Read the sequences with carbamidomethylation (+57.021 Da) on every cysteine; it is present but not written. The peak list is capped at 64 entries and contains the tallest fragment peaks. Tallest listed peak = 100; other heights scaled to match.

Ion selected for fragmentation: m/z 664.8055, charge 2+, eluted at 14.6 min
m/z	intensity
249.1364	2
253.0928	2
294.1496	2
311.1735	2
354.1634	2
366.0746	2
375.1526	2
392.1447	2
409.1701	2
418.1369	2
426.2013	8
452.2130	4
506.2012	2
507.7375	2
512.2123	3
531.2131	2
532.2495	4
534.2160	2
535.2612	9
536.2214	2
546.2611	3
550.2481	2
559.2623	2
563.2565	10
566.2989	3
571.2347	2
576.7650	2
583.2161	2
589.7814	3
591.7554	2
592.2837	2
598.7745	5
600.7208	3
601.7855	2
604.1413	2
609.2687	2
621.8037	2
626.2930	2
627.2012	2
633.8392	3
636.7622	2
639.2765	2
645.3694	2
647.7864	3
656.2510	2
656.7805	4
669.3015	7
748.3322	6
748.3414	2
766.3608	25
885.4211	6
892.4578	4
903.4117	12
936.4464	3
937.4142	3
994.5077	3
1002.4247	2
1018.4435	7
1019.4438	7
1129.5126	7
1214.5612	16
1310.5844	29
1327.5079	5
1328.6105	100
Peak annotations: 294.1496 b3-NH3, 311.1735 b3, 409.1701 b4-NH3, 426.2013 b4, 452.2130 y9++, 532.2495 y6, 535.2612 a5, 550.2481 y11-H2O++, 559.2623 y11++, 563.2565 b5, 598.7745 y12-H2O++, 669.3015 y7, 748.3414 y8-H2O, 766.3608 y8, 885.4211 y9-H2O, 903.4117 y9, 1018.4435 y10, 1019.4438 y10 13C, 1214.5612 y12, 1328.6105 prec
Possible identities:
  NPVDHPHGGGEGR: almost certain, 99%
Modified residues: none; Chemical formula: C54H81N21O19; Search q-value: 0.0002; Source protein: Large ribosomal subunit protein uL2 (rplB, P60424); Position in protein: 226-238; Organism: Escherichia coli; Measured neutral mass: 1327.596 Da; Peptide ends: one end was not made by the enzyme; Order taken from the database: G8-R13

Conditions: Species listed for the study: Saccharomyces cerevisiae and Escherichia coli str. K-12 substr. W3110. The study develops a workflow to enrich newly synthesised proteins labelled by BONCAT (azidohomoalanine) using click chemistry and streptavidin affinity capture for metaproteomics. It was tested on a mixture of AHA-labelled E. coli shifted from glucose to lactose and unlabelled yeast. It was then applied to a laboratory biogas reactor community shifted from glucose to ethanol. Conditions of this sample: extract: newly synthesised protein eluate (amino acid-blocked streptavidin beads). Protease for the digest: trypsin. Recorded on Bruker Daltonics timsTOF series.